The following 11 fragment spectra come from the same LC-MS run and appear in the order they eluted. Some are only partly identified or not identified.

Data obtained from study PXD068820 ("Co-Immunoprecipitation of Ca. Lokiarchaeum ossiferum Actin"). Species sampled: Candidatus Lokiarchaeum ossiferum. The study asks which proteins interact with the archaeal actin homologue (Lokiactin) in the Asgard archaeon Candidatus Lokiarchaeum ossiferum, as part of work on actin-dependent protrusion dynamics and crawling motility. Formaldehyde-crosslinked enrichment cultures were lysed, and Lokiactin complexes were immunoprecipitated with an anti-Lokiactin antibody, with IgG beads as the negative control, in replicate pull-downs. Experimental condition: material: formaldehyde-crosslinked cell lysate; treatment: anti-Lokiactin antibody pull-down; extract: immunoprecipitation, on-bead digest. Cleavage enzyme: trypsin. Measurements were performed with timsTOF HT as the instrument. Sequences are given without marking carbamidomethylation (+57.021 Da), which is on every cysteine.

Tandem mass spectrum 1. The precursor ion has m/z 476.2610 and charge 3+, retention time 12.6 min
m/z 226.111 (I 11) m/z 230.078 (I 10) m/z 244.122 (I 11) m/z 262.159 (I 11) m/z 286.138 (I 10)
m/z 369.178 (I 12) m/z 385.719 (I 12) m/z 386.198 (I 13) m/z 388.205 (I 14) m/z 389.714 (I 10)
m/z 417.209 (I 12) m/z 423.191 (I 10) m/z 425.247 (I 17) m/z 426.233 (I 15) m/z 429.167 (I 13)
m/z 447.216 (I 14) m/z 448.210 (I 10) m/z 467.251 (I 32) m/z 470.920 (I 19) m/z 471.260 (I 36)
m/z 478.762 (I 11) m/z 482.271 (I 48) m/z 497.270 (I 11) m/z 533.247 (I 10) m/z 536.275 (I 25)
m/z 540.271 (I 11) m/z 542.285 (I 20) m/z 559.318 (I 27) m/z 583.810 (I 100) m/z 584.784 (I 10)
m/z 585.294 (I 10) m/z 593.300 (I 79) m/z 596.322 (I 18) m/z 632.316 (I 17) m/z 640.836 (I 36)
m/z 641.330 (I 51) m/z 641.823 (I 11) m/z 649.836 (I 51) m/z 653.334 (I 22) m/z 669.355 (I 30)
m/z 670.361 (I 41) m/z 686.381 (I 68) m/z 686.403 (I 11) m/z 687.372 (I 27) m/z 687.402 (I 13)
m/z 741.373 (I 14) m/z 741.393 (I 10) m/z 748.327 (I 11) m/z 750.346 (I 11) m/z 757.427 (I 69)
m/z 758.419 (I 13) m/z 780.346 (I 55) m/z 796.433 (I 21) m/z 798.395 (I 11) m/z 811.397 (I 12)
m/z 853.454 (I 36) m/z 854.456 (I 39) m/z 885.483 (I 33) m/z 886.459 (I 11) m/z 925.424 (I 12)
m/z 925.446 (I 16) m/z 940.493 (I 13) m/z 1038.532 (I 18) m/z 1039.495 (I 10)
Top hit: KLNDAQAPK[Methyl]ADNK
Conf.: fairly confident, 85%
Other candidates: something else - doubtful, 15%
Elemental formula: C60H103N19O21 | Measured neutral mass: 1425.761 Da | Order taken from the database: P8-K9, A10-D11
Interpreted peaks: 447.216 [y4] | 686.381 [y6] | 757.427 [y7] | 885.483 [y8] | 478.762 [y9^2] | 536.275 [y10^2] | 593.300 [y11^2] | 649.836 [y12^2] | 471.260 [b4] | 542.285 [b5] | 670.361 [b6] | 741.393 [b7] | 583.810 [b11^2] | 640.836 [b12^2] | 669.355 [y6-NH3] | 584.784 [y11-NH3^2] | 641.330 [y12-NH3^2] | 653.334 [b6-NH3] | 482.271 [b9-NH3^2] | 632.316 [b12-NH3^2] | 230.078 [internal-ND] | 426.233 [internal-PK[Methyl]AD]

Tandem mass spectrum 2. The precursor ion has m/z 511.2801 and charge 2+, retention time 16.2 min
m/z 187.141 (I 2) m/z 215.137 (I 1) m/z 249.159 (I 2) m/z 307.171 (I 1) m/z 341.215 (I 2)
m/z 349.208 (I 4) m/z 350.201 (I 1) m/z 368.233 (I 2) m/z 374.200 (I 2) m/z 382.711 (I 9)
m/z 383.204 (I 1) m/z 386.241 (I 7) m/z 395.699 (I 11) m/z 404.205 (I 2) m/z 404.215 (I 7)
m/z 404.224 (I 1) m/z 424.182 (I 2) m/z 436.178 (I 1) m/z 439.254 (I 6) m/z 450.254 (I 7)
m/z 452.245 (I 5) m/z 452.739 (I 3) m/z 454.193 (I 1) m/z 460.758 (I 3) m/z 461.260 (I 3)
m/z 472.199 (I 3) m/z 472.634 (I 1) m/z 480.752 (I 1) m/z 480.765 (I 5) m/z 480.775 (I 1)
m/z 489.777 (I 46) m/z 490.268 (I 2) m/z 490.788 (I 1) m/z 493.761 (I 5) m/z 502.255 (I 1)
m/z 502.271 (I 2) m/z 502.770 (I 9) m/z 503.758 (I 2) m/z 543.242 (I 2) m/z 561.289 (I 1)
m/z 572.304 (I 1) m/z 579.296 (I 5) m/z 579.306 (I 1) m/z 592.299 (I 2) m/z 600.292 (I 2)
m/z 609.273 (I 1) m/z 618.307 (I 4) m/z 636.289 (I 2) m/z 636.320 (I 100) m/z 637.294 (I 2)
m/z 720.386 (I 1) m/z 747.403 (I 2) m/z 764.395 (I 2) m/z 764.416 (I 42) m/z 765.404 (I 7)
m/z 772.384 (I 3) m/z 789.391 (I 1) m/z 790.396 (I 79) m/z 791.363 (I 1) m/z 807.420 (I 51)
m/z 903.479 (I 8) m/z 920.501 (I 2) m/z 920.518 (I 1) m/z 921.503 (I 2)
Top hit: TLK[Carbamyl]GETTTK
Conf.: fairly confident, 90%
Other candidates: none
Elemental formula: C42H76N12O17 | Measured neutral mass: 1020.546 Da | Order taken from the database: T7-K9
Interpreted peaks: 349.208 [y3] | 450.254 [y4] | 579.296 [y5] | 636.320 [y6] | 807.420 [y7] | 404.215 [y7^2] | 920.501 [y8] | 460.758 [y8^2] | 215.137 [b2] | 386.241 [b3] | 572.304 [b5] | 561.289 [y5-H2O] | 618.307 [y6-H2O] | 790.396 [y7-NH3] | 395.699 [y7-NH3^2] | 903.479 [y8-NH3] | 452.245 [y8-NH3^2] | 368.233 [b3-H2O] | 187.141 [a2] | 502.271 [precursor-H2O^2] | 502.770 [precursor-NH3^2] | 461.260 [y8^2 M+1] | 921.503 [y8 M+1]

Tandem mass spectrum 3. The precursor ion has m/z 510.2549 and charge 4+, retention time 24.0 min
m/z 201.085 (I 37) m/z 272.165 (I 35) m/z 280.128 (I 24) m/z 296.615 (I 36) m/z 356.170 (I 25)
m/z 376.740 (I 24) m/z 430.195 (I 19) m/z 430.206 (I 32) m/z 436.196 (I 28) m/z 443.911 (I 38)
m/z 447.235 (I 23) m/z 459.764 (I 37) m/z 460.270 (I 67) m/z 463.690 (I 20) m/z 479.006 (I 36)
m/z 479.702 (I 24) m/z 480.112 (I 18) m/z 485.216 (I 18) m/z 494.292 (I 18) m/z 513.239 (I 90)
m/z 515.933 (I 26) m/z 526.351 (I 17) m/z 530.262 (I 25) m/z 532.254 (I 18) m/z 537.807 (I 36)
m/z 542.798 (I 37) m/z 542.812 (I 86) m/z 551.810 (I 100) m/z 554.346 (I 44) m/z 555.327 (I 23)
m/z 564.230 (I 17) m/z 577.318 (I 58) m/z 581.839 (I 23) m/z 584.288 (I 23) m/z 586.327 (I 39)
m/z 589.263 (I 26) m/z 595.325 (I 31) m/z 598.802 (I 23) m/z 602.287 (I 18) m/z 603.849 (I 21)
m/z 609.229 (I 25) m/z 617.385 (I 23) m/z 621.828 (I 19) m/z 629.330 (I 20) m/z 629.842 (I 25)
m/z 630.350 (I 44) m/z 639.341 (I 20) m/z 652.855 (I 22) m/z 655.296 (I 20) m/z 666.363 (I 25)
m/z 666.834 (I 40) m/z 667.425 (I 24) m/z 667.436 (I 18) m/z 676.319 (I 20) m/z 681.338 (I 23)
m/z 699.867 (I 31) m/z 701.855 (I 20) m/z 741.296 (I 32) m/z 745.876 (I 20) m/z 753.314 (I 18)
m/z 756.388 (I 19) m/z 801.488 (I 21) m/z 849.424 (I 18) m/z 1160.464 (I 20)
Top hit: none found
Measured neutral mass: 2036.990 Da

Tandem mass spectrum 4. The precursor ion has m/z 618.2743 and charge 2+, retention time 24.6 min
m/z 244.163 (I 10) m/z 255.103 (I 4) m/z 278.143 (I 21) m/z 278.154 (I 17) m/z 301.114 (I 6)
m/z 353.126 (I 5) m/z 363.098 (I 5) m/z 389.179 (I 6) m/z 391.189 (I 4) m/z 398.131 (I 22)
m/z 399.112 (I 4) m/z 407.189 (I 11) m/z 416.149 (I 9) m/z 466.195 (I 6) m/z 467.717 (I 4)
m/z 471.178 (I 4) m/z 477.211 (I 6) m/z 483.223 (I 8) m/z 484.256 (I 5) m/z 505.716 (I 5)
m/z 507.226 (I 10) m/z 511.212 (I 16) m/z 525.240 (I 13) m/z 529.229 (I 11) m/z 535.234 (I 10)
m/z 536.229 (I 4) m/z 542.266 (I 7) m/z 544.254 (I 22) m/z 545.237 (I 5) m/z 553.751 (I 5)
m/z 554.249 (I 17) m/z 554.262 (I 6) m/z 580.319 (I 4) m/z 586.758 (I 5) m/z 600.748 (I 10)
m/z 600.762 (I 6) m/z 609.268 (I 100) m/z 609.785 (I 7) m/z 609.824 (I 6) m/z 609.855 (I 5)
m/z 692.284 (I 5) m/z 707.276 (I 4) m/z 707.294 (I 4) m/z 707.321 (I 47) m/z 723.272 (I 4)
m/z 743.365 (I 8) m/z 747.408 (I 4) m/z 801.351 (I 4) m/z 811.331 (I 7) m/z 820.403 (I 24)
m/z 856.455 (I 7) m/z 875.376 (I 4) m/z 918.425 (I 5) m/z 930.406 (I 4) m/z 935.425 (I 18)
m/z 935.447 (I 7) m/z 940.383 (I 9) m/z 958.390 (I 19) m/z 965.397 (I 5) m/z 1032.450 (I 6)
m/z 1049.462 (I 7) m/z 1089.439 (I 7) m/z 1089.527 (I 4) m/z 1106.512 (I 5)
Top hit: M[Oxidation]TTEVNHEMK
Conf.: doubtful, 30%
Other candidates: something else - leaning, 70%
Measured neutral mass: 1234.534 Da
Interpreted peaks: 278.154 [y2] | 407.189 [y3] | 544.254 [y4] | 692.284 [b6] | 958.390 [b8] | 1089.439 [b9] | 389.179 [y3-H2O] | 811.331 [b7-H2O] | 940.383 [b8-H2O] | 471.178 [b8-NH3^2] | 609.268 [precursor-H2O^2]

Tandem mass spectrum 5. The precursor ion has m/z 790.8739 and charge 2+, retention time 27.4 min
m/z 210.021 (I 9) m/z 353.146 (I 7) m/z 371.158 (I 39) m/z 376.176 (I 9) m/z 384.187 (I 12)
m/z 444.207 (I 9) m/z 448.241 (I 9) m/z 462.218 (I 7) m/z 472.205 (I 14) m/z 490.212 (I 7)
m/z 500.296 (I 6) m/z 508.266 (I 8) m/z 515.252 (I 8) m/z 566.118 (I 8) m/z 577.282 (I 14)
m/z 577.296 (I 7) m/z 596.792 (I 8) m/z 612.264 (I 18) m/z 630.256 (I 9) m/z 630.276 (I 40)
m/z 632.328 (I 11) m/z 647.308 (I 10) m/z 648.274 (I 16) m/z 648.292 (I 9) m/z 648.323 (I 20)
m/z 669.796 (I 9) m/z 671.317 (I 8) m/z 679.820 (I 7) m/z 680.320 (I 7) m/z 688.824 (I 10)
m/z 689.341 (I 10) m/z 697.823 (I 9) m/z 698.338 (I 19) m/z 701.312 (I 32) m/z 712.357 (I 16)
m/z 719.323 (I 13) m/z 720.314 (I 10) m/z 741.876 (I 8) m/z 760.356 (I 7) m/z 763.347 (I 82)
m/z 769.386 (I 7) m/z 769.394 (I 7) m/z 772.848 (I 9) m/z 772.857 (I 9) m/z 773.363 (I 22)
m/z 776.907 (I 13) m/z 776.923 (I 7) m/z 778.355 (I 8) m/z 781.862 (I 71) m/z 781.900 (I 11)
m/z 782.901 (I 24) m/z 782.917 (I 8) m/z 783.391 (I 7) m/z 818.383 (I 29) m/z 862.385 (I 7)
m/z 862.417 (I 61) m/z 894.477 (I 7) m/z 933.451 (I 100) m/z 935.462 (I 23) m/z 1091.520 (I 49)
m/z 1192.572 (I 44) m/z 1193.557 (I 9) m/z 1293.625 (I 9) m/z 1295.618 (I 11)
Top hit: GETTTKAEDAETAEK
Conf.: leaning, 75%
Other candidates: something else - doubtful, 25%
Measured neutral mass: 1579.733 Da
Interpreted peaks: 448.241 [y4] | 577.282 [y5] | 648.323 [y6] | 763.347 [y7] | 1091.520 [y10] | 1192.572 [y11] | 596.792 [y11^2] | 1293.625 [y12] | 647.308 [y12^2] | 697.823 [y13^2] | 490.212 [b5] | 689.341 [b7] | 818.383 [b8] | 688.824 [y13-H2O^2] | 371.158 [b4-H2O] | 472.205 [b5-H2O] | 462.218 [a5] | 781.862 [precursor-H2O^2] | 444.207 [internal-KAED]

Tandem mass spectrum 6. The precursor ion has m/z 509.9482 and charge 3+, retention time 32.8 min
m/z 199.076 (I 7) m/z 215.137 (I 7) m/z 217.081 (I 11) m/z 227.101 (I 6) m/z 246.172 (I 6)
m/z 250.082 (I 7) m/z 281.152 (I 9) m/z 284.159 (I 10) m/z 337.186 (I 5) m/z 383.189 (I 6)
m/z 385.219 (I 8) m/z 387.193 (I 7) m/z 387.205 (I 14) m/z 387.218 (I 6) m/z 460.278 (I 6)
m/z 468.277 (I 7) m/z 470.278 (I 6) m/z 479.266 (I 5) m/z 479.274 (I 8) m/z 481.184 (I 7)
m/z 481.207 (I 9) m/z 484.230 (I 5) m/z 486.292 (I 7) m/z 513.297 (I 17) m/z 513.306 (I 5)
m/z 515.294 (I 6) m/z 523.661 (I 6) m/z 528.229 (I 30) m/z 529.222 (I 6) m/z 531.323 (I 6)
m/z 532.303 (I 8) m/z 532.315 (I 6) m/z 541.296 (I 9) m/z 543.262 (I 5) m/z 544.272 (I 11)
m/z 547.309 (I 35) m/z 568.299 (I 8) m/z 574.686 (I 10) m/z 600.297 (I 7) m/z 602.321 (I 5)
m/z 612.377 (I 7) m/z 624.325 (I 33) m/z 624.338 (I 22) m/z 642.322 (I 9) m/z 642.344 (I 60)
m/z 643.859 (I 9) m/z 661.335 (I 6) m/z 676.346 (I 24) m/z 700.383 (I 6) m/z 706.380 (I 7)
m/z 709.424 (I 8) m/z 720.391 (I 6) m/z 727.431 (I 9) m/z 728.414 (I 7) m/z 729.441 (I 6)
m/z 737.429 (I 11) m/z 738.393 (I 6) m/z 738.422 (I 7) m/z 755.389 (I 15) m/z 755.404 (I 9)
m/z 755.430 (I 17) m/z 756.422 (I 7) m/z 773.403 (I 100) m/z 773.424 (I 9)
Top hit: EIK[Methyl]EQIPESVDVK
Conf.: doubtful, 15%
Other candidates: E[Methyl]IKEQIPESVDVK - doubtful, 10%; EIKE[Methyl]QIPESVDVK - doubtful, 10%; something else - leaning, 65%
The site of the modification is ambiguous.
Measured neutral mass: 1526.823 Da
Interpreted peaks (best match): 460.278 [y4] | 547.309 [y5] | 676.346 [y6] | 773.403 [y7] | 387.205 [y7^2] | 642.344 [b5] | 755.430 [b6] | 755.389 [y7-H2O] | 624.338 [b5-H2O] | 738.393 [b6-NH3] | 215.137 [a2] | 727.431 [a6] | 217.081 [internal-ES] | 227.101 [internal-PE] | 513.306 [internal-IK[Methyl]EQ] | 528.229 [internal-PESVD]

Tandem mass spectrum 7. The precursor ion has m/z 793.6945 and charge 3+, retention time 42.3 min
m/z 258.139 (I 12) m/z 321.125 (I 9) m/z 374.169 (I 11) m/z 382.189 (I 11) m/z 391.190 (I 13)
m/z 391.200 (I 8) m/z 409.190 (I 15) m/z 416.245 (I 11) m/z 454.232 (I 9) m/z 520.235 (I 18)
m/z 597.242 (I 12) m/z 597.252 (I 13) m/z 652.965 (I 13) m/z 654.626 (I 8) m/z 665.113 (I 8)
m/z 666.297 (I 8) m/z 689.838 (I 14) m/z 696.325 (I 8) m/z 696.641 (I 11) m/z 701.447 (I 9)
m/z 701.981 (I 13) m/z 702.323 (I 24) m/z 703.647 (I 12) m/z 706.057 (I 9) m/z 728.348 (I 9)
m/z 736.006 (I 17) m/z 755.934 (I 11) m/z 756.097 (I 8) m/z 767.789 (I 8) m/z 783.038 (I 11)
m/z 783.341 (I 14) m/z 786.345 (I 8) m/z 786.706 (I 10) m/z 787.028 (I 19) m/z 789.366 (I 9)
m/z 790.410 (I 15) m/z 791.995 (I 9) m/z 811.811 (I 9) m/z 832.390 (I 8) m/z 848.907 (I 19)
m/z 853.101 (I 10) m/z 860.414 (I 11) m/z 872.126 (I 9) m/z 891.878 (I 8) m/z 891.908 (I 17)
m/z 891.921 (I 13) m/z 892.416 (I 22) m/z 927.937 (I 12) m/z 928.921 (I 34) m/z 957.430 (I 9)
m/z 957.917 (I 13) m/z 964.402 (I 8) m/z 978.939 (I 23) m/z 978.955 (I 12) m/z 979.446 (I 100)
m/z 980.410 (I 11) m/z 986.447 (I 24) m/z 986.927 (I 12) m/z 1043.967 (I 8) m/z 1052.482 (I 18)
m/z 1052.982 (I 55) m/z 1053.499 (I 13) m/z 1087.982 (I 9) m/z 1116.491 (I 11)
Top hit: FGGFGMGGCEPEHM[Oxidation]GLSPVPATK
Conf.: doubtful, 30%
Other candidates: something else - leaning, 70%
Measured neutral mass: 2378.062 Da
Interpreted peaks: 416.245 [y4] | 891.908 [y17^2] | 957.430 [y18^2] | 1087.982 [y21^2] | 1116.491 [y22^2] | 409.190 [b4] | 597.252 [b6] | 892.416 [y17^2 M+1]

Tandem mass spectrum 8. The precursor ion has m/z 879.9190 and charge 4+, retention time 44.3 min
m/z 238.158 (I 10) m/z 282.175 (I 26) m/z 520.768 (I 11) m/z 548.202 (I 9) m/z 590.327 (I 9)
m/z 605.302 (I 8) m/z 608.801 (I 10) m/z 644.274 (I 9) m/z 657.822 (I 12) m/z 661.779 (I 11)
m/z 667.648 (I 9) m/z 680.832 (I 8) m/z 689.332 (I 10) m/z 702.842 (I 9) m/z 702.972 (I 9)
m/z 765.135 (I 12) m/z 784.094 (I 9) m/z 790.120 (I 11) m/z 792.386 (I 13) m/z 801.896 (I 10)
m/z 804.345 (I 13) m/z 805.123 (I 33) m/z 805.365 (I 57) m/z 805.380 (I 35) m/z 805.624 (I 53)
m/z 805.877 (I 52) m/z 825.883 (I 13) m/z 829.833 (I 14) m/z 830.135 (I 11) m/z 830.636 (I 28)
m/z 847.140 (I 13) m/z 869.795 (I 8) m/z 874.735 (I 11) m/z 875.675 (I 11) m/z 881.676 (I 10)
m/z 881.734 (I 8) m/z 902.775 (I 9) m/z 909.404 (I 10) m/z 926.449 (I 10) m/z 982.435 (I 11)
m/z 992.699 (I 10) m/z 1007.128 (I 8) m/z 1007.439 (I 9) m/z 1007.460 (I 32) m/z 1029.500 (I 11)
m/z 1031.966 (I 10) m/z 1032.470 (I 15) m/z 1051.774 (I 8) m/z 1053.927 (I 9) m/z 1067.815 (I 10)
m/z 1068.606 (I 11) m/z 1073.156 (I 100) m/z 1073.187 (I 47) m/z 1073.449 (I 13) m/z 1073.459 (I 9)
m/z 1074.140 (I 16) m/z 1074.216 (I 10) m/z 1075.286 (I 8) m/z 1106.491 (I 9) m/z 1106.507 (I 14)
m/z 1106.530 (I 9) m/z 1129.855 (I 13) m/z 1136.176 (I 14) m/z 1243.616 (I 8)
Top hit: not identified
Measured neutral mass: 3515.647 Da

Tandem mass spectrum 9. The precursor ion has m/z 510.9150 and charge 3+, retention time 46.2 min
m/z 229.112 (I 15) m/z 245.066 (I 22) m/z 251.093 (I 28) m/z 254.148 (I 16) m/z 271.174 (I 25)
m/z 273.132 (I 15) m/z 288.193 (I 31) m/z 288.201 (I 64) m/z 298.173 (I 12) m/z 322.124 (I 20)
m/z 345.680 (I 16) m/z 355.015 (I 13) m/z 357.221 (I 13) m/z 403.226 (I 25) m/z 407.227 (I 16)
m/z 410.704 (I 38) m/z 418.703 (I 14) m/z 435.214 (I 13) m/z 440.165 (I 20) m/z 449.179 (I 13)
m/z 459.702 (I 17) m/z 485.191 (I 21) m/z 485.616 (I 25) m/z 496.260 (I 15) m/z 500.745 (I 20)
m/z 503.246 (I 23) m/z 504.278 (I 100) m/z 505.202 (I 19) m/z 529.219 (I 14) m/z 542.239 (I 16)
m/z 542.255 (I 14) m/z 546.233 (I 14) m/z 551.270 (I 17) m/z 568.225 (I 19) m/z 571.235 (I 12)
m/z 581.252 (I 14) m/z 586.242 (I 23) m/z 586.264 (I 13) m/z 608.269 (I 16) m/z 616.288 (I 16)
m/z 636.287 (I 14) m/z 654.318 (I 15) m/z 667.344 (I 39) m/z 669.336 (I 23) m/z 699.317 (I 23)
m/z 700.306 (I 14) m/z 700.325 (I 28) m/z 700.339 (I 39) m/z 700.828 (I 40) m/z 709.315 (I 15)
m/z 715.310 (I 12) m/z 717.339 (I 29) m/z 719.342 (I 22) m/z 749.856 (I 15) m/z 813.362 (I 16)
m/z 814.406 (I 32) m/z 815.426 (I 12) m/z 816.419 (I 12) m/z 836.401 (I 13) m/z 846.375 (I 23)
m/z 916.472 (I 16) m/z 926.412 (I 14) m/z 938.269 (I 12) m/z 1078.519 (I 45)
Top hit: IW[Oxidation]HYTFYTDLR
Conf.: tentative, 55%
Other candidates: IWH[Oxidation]YTFYTDLR - doubtful, 20%; something else - doubtful, 25%
The site of the modification is ambiguous.
Measured neutral mass: 1529.723 Da
Interpreted peaks (best match): 288.201 [y2] | 403.226 [y3] | 504.278 [y4] | 667.344 [y5] | 814.406 [y6] | 1078.519 [y8] | 616.288 [b4] | 717.339 [b5] | 271.174 [y2-NH3] | 700.325 [y10-H2O^2] | 700.828 [y10-NH3^2] | 435.214 [b3-H2O] | 699.317 [b5-H2O]

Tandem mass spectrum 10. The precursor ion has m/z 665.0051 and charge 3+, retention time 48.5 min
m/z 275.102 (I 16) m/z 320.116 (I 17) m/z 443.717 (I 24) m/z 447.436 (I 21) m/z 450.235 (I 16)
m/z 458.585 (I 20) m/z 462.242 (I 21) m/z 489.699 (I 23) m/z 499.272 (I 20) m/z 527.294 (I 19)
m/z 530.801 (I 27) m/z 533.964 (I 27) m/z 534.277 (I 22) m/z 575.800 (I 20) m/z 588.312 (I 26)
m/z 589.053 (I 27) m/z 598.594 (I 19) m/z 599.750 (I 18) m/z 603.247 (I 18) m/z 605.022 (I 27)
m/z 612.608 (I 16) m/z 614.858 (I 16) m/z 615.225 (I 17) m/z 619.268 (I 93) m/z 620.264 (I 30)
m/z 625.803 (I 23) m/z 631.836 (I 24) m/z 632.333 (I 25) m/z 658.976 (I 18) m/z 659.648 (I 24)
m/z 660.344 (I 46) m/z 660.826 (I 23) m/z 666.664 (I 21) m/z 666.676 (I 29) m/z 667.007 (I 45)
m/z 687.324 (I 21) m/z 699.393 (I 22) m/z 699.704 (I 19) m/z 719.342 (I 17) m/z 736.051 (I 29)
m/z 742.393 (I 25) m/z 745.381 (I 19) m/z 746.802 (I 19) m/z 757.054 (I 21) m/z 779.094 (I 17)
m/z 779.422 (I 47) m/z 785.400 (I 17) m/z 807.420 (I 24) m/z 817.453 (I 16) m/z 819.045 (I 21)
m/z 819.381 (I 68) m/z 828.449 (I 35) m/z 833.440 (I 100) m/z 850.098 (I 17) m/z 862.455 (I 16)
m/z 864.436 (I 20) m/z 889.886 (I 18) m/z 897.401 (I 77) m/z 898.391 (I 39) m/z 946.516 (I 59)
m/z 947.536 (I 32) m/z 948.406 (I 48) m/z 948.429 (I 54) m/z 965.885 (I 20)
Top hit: LKVESFEIVESIDQNN[Deamidated]K
Conf.: doubtful, 25%
Other candidates: LKVESFEIVESIDQN[Deamidated]NK - doubtful, 20%; LKVESFEIVESIDQ[Deamidated]NNK - doubtful, 15%; something else - tentative, 40%
The site of the modification is ambiguous.
Measured neutral mass: 1991.993 Da
Interpreted peaks (best match): 619.268 [y5] | 819.381 [y7] | 948.429 [y8] | 833.440 [b7] | 946.516 [b8] | 745.381 [b13^2]

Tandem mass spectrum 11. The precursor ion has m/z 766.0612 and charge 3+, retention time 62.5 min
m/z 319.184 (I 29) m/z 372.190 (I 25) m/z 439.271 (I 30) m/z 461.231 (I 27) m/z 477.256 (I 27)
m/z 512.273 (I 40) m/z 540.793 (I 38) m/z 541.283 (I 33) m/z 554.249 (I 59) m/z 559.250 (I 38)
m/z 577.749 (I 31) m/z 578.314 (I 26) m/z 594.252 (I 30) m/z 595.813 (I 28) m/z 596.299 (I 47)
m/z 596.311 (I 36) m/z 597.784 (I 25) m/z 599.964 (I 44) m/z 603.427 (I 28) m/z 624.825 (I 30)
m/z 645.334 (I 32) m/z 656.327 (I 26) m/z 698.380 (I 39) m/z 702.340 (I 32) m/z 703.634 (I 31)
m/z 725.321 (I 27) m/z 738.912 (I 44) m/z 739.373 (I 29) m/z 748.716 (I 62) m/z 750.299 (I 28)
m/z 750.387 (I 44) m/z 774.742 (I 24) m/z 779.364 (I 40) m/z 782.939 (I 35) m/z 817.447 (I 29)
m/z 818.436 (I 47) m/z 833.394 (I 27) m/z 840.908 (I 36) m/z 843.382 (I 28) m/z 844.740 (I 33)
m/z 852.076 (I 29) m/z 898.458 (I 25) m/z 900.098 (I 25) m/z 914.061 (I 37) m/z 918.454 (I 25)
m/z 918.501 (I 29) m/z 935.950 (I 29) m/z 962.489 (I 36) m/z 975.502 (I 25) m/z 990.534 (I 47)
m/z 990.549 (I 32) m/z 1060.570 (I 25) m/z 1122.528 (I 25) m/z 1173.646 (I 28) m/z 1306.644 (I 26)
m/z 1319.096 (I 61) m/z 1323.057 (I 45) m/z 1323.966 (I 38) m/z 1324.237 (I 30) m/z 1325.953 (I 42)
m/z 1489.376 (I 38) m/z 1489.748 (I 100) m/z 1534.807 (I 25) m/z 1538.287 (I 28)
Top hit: VKDEYWIMGIAATSDLLQNK picked at isotope +1
Conf.: leaning, 70%
Other candidates: something else - doubtful, 30%
Measured neutral mass: 2295.162 Da (M+1 peak)
Interpreted peaks: 817.447 [y7] | 918.501 [y8] | 1060.570 [y10] | 1173.646 [y11] | 1122.528 [b9] | 1306.644 [b11] | 840.908 [b15^2] | 372.190 [y3-NH3] | 578.314 [y11-H2O^2]